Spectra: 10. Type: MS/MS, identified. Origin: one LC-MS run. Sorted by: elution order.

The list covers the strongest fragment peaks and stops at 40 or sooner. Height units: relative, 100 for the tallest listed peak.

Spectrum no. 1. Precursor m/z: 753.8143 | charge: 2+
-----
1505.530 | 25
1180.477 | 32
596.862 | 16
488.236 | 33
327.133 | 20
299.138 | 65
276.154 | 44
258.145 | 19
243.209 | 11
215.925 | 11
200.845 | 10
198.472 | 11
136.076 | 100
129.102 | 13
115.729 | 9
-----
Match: YYAEM(ox)C(cam)GKPDEK
Estimated confidence: 90%
Other contenders: none close
Error: -1.7 ppm
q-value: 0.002
Protein: AT28824p (Pgm2a, Q86NU8)
Residues whose order the peaks leave open: A3-K8, P9-D10, E11-K12
What each peak is:
-----
1505.530 | 25 unknown
1180.477 | 32 y10
596.862 | 16 unknown
488.236 | 33 y4
327.133 | 20 b2
299.138 | 65 a2
276.154 | 44 y2
258.145 | 19 y2-H2O
243.209 | 11 unknown
215.925 | 11 unknown
200.845 | 10 unknown
198.472 | 11 unknown
136.076 | 100 imm(Y)
129.102 | 13 y1-H2O
115.729 | 9 unknown
-----

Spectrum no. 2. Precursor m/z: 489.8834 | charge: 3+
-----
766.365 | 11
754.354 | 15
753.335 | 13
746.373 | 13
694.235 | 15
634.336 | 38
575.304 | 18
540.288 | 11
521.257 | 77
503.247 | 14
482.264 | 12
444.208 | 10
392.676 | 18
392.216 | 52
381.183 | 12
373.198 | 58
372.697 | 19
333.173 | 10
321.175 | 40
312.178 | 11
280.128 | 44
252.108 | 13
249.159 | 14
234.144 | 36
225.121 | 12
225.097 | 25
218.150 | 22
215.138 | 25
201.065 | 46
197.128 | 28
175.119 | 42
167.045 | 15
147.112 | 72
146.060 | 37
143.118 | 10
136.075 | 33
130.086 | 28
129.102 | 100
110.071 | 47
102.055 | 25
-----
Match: NHPDDDAQIEDAK
Estimated confidence: 99%
Other contenders: none close
Error: +0.7 ppm
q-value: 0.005
Protein: AT05261p (CG31652, Q58CJ1)
Residues whose order the peaks leave open: N1-H2, P3-D6, A7-Q8, I9-E10
What each peak is:
-----
766.365 | 11 unknown
754.354 | 15 unknown
753.335 | 13 unknown
746.373 | 13 unknown
694.235 | 15 b6
634.336 | 38 unknown
575.304 | 18 y5
540.288 | 11 unknown
521.257 | 77 unknown
503.247 | 14 unknown
482.264 | 12 unknown
444.208 | 10 y4-H2O
392.676 | 18 unknown
392.216 | 52 unknown
381.183 | 12 unknown
373.198 | 58 unknown
372.697 | 19 unknown
333.173 | 10 y3
321.175 | 40 unknown
312.178 | 11 unknown
280.128 | 44 unknown
252.108 | 13 b2
249.159 | 14 unknown
234.144 | 36 unknown
225.121 | 12 unknown
225.097 | 25 unknown
218.150 | 22 y2
215.138 | 25 unknown
201.065 | 46 unknown
197.128 | 28 unknown
175.119 | 42 unknown
167.045 | 15 unknown
147.112 | 72 y1
146.060 | 37 unknown
143.118 | 10 unknown
136.075 | 33 unknown
130.086 | 28 y1-NH3
129.102 | 100 y1-H2O
110.071 | 47 imm(H)
102.055 | 25 imm(E)
-----

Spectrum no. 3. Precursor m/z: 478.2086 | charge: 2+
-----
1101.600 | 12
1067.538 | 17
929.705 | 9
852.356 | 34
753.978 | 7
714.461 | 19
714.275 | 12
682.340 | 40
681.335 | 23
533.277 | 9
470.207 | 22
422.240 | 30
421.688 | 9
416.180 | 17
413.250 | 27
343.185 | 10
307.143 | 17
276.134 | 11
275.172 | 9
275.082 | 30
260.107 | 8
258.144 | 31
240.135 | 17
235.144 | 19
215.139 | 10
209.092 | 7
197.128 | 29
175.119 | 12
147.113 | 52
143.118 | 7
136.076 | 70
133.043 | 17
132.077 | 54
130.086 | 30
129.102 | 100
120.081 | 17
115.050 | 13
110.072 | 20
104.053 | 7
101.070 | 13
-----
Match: NC(cam)MQFQK
Estimated confidence: 98%
Other contenders: none close
Error: -2.6 ppm
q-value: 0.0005
Protein: Dynein heavy chain at 16F (Dhc16F, Q9VWZ3)
Residues whose order the peaks leave open: N1-C2, M3-Q4
What each peak is:
-----
1101.600 | 12 unknown
1067.538 | 17 unknown
929.705 | 9 unknown
852.356 | 34 unknown
753.978 | 7 unknown
714.461 | 19 unknown
714.275 | 12 unknown
682.340 | 40 unknown
681.335 | 23 y5
533.277 | 9 y4-NH3
470.207 | 22 unknown
422.240 | 30 y3
421.688 | 9 unknown
416.180 | 17 unknown
413.250 | 27 unknown
343.185 | 10 unknown
307.143 | 17 unknown
276.134 | 11 unknown
275.172 | 9 y2
275.082 | 30 b2
260.107 | 8 unknown
258.144 | 31 y2-NH3
240.135 | 17 unknown
235.144 | 19 unknown
215.139 | 10 unknown
209.092 | 7 unknown
197.128 | 29 unknown
175.119 | 12 unknown
147.113 | 52 y1
143.118 | 7 unknown
136.076 | 70 unknown
133.043 | 17 imm(C(cam))
132.077 | 54 unknown
130.086 | 30 y1-NH3
129.102 | 100 y1-H2O
120.081 | 17 imm(F)
115.050 | 13 unknown
110.072 | 20 unknown
104.053 | 7 imm(M)
101.070 | 13 imm(Q)
-----

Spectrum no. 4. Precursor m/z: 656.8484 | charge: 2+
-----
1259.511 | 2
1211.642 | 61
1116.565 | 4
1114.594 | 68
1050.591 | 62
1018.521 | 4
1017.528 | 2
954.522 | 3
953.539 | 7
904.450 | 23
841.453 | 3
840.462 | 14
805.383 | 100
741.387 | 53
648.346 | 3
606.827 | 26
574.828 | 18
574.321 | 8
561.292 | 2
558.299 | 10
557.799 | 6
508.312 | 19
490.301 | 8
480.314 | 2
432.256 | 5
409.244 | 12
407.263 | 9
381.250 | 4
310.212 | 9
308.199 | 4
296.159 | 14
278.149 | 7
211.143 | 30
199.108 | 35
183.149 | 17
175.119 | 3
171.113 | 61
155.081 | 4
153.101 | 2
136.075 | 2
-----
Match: TPPIVPM(ox)ESGLR
Estimated confidence: 99%
Other contenders: none close
Error: -2.6 ppm
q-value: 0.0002
Protein: GH14048p (anon-WO0140519.212, Q9VE97)
Residues whose order the peaks leave open: P6-M7, S9-L11
What each peak is:
-----
1259.511 | 2 unknown
1211.642 | 61 y11
1116.565 | 4 unknown
1114.594 | 68 y10
1050.591 | 62 y10-CH4SO
1018.521 | 4 unknown
1017.528 | 2 y9
954.522 | 3 unknown
953.539 | 7 y9-CH4SO
904.450 | 23 y8
841.453 | 3 unknown
840.462 | 14 unknown
805.383 | 100 y7
741.387 | 53 y7-CH4SO
648.346 | 3 precursor-NH3++
606.827 | 26 unknown
574.828 | 18 unknown
574.321 | 8 unknown
561.292 | 2 y5
558.299 | 10 unknown
557.799 | 6 y10++
508.312 | 19 b5
490.301 | 8 b5-H2O
480.314 | 2 a5
432.256 | 5 y4
409.244 | 12 b4
407.263 | 9 PPIV internal
381.250 | 4 a4
310.212 | 9 PIV internal
308.199 | 4 unknown
296.159 | 14 b3
278.149 | 7 b3-H2O
211.143 | 30 PI internal
199.108 | 35 b2
183.149 | 17 PI-CO internal
175.119 | 3 y1
171.113 | 61 a2
155.081 | 4 unknown
153.101 | 2 unknown
136.075 | 2 unknown
-----

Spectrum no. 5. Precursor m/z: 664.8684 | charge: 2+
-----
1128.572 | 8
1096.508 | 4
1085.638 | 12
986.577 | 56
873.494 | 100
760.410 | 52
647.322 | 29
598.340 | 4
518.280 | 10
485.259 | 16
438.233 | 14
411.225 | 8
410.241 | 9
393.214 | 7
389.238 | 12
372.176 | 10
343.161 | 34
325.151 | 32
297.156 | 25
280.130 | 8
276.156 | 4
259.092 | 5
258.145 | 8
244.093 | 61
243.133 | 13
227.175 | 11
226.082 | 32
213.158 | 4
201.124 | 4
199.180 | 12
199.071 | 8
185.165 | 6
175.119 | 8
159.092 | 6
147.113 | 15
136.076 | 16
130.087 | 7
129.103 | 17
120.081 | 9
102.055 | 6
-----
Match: ENVILIEEIEK
Estimated confidence: 99%
Other contenders: none close
Error: -0.9 ppm
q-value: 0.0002
Protein: AT22944p (tous, Q8IHA3)
Residues whose order the peaks leave open: E1-N2
What each peak is:
-----
1128.572 | 8 unknown
1096.508 | 4 unknown
1085.638 | 12 y9
986.577 | 56 y8
873.494 | 100 y7
760.410 | 52 y6
647.322 | 29 y5
598.340 | 4 unknown
518.280 | 10 y4
485.259 | 16 LIEE internal
438.233 | 14 b4-H2O
411.225 | 8 unknown
410.241 | 9 unknown
393.214 | 7 unknown
389.238 | 12 y3
372.176 | 10 IEE internal
343.161 | 34 b3
325.151 | 32 b3-H2O
297.156 | 25 unknown
280.130 | 8 unknown
276.156 | 4 y2
259.092 | 5 EE internal
258.145 | 8 y2-H2O
244.093 | 61 b2
243.133 | 13 IE internal
227.175 | 11 IL internal
226.082 | 32 b2-H2O
213.158 | 4 VI internal
201.124 | 4 unknown
199.180 | 12 IL-CO internal
199.071 | 8 unknown
185.165 | 6 VI-CO internal
175.119 | 8 unknown
159.092 | 6 unknown
147.113 | 15 y1
136.076 | 16 unknown
130.087 | 7 y1-NH3
129.103 | 17 y1-H2O
120.081 | 9 unknown
102.055 | 6 a1
-----

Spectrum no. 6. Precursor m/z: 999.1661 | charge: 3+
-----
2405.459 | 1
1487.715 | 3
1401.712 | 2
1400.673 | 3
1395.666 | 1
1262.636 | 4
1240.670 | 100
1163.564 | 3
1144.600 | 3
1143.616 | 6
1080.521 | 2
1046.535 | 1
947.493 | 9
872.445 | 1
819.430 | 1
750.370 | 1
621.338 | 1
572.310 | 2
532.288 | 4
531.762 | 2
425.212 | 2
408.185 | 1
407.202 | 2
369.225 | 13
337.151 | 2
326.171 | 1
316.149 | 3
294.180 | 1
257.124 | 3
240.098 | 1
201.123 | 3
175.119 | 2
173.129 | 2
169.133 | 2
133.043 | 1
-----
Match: QQPAPVESGSVTVDISC(cam)PPVGASSIYPPR
Estimated confidence: 99%
Other contenders: none close
Error: +0.3 ppm
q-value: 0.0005
Residues whose order the peaks leave open: P3-A4, P5-V6, S8-V11, T12-D14, P19-V20, G21-A22, S23-I25
What each peak is:
-----
2405.459 | 1 unknown
1487.715 | 3 y14
1401.712 | 2 unknown
1400.673 | 3 y13
1395.666 | 1 b14
1262.636 | 4 b13-H2O
1240.670 | 100 y12
1163.564 | 3 b12-H2O
1144.600 | 3 unknown
1143.616 | 6 y11
1080.521 | 2 b11
1046.535 | 1 unknown
947.493 | 9 y9
872.445 | 1 unknown
819.430 | 1 y7
750.370 | 1 b7
621.338 | 1 b6
572.310 | 2 y11++
532.288 | 4 y4
531.762 | 2 unknown
425.212 | 2 b4
408.185 | 1 b4-NH3
407.202 | 2 b4-H2O
369.225 | 13 y3
337.151 | 2 b3-NH3
326.171 | 1 PVE internal
316.149 | 3 VES internal
294.180 | 1 PPV internal
257.124 | 3 b2
240.098 | 1 b2-NH3
201.123 | 3 VT internal
175.119 | 2 y1
173.129 | 2 VT-CO internal
169.133 | 2 unknown
133.043 | 1 imm(C(cam))
-----

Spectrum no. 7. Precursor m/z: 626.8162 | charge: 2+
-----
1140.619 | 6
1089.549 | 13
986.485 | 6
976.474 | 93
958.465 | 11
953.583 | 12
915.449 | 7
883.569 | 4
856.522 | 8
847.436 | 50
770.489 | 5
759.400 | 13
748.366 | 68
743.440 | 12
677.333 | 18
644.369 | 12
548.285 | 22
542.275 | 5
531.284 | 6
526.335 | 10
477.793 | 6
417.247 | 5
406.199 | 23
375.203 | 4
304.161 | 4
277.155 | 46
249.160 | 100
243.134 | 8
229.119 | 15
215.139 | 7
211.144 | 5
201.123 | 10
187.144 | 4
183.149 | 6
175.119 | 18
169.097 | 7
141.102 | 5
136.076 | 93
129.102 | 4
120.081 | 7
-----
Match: YLEVAEMLER
Estimated confidence: 99%
Other contenders: none close
Error: +0.7 ppm
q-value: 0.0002
Protein: Male fertility factor kl3 (kl-3, A8Y5B7)
Residues whose order the peaks leave open: none
What each peak is:
-----
1140.619 | 6 unknown
1089.549 | 13 y9
986.485 | 6 unknown
976.474 | 93 y8
958.465 | 11 y8-H2O
953.583 | 12 unknown
915.449 | 7 unknown
883.569 | 4 unknown
856.522 | 8 unknown
847.436 | 50 y7
770.489 | 5 unknown
759.400 | 13 unknown
748.366 | 68 y6
743.440 | 12 unknown
677.333 | 18 y5
644.369 | 12 unknown
548.285 | 22 y4
542.275 | 5 unknown
531.284 | 6 unknown
526.335 | 10 unknown
477.793 | 6 unknown
417.247 | 5 y3
406.199 | 23 b3
375.203 | 4 unknown
304.161 | 4 y2
277.155 | 46 b2
249.160 | 100 a2
243.134 | 8 LE internal
229.119 | 15 EV internal
215.139 | 7 LE-CO internal
211.144 | 5 unknown
201.123 | 10 EV-CO internal
187.144 | 4 unknown
183.149 | 6 unknown
175.119 | 18 y1
169.097 | 7 unknown
141.102 | 5 unknown
136.076 | 93 imm(Y)
129.102 | 4 unknown
120.081 | 7 unknown
-----

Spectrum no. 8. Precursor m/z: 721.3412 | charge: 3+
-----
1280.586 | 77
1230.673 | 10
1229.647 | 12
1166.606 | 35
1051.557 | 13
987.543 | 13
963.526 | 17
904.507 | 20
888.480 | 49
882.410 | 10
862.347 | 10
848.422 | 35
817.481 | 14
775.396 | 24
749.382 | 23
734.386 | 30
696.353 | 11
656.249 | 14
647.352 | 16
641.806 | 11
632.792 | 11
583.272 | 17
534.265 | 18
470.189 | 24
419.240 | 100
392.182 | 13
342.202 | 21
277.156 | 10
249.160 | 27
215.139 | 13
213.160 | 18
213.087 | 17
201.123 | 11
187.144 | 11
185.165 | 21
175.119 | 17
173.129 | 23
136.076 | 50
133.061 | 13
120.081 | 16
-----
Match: DAPENEIIPDGYNSLDPFR
Estimated confidence: 90%
Other contenders: none close
Error: +2.5 ppm
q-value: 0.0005
Protein: Male fertility factor kl3 (kl-3, A8Y5B7)
Residues whose order the peaks leave open: D1-E6, P9-Y12, P17-F18
What each peak is:
-----
1280.586 | 77 y11
1230.673 | 10 unknown
1229.647 | 12 unknown
1166.606 | 35 unknown
1051.557 | 13 unknown
987.543 | 13 unknown
963.526 | 17 unknown
904.507 | 20 unknown
888.480 | 49 unknown
882.410 | 10 b8
862.347 | 10 unknown
848.422 | 35 y7
817.481 | 14 unknown
775.396 | 24 unknown
749.382 | 23 unknown
734.386 | 30 y6
696.353 | 11 PENEII internal
656.249 | 14 b6
647.352 | 16 y5
641.806 | 11 unknown
632.792 | 11 unknown
583.272 | 17 y10-H2O++
534.265 | 18 y4
470.189 | 24 PENE internal
419.240 | 100 y3
392.182 | 13 unknown
342.202 | 21 unknown
277.156 | 10 unknown
249.160 | 27 unknown
215.139 | 13 unknown
213.160 | 18 unknown
213.087 | 17 PD internal
201.123 | 11 SL internal
187.144 | 11 unknown
185.165 | 21 unknown
175.119 | 17 y1
173.129 | 23 SL-CO internal
136.076 | 50 imm(Y)
133.061 | 13 unknown
120.081 | 16 imm(F)
-----

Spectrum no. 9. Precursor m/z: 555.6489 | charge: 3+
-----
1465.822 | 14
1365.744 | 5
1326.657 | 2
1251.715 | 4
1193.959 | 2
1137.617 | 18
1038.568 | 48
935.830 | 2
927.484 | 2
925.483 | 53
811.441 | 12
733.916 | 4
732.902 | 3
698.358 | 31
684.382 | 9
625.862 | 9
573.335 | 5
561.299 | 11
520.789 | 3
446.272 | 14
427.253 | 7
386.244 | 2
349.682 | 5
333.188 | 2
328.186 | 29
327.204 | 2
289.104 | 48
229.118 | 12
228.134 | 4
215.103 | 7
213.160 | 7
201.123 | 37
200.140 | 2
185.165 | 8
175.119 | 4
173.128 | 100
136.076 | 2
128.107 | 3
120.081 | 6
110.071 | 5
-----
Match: SIVDLVINIHDLASR
Estimated confidence: 99%
Other contenders: none close
Error: -0.5 ppm
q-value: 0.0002
Protein: Dynein-1, subspecies f (Dhc98D, Q9VAV5)
Residues whose order the peaks leave open: S1-I2, L5-V6, A13-S14
What each peak is:
-----
1465.822 | 14 unknown
1365.744 | 5 y12
1326.657 | 2 unknown
1251.715 | 4 unknown
1193.959 | 2 unknown
1137.617 | 18 unknown
1038.568 | 48 y9
935.830 | 2 unknown
927.484 | 2 unknown
925.483 | 53 y8
811.441 | 12 y7
733.916 | 4 unknown
732.902 | 3 unknown
698.358 | 31 y6
684.382 | 9 unknown
625.862 | 9 y11++
573.335 | 5 unknown
561.299 | 11 y5
520.789 | 3 unknown
446.272 | 14 y4
427.253 | 7 VDLV internal
386.244 | 2 unknown
349.682 | 5 y6++
333.188 | 2 y3
328.186 | 29 IVD internal
327.204 | 2 VIN internal
289.104 | 48 unknown
229.118 | 12 DL internal
228.134 | 4 IN internal
215.103 | 7 VD internal
213.160 | 7 IV internal
201.123 | 37 b2
200.140 | 2 IN-CO internal
185.165 | 8 IV-CO internal
175.119 | 4 y1
173.128 | 100 a2
136.076 | 2 unknown
128.107 | 3 unknown
120.081 | 6 unknown
110.071 | 5 imm(H)
-----

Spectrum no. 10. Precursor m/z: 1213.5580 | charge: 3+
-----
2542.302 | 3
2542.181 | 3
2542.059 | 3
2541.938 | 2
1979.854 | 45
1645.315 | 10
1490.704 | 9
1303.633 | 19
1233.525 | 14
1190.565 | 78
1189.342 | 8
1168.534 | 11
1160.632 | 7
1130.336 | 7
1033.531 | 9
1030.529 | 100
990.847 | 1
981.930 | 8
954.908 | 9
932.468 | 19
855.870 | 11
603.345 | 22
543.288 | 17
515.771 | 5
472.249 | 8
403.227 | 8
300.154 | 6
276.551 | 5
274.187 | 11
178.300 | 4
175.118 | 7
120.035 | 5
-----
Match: RLSDAPANC(cam)M(ox)TPTMFAQAAVDALC(cam)PC(cam)GITVEVR
Estimated confidence: 90%
Other contenders: none close
Error: -8.2 ppm
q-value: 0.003
Protein: Cytosol aminopeptidase (S-Lap7, Q500X4)
Residues whose order the peaks leave open: R1-D4, P6-T11, P12-Q17, A19-A22, P25-I28, T29-V30
What each peak is:
-----
2542.302 | 3 unknown
2542.181 | 3 unknown
2542.059 | 3 unknown
2541.938 | 2 unknown
1979.854 | 45 b18
1645.315 | 10 unknown
1490.704 | 9 unknown
1303.633 | 19 y11
1233.525 | 14 b11
1190.565 | 78 y10
1189.342 | 8 unknown
1168.534 | 11 b22++
1160.632 | 7 unknown
1130.336 | 7 unknown
1033.531 | 9 unknown
1030.529 | 100 y9
990.847 | 1 unknown
981.930 | 8 b18-NH3++
954.908 | 9 b17++
932.468 | 19 unknown
855.870 | 11 unknown
603.345 | 22 y5
543.288 | 17 b5
515.771 | 5 y9++
472.249 | 8 b4
403.227 | 8 y3
300.154 | 6 TPT internal
276.551 | 5 unknown
274.187 | 11 y2
178.300 | 4 unknown
175.118 | 7 y1
120.035 | 5 unknown
-----

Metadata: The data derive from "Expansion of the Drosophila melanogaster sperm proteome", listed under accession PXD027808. The analysed material came from Drosophila melanogaster. Conditions of this sample: strain: w1118; material: sperm from seminal vesicles; time: 7 days old; medium: cornmeal medium. The protease used was trypsin. Spectra from Q Exactive.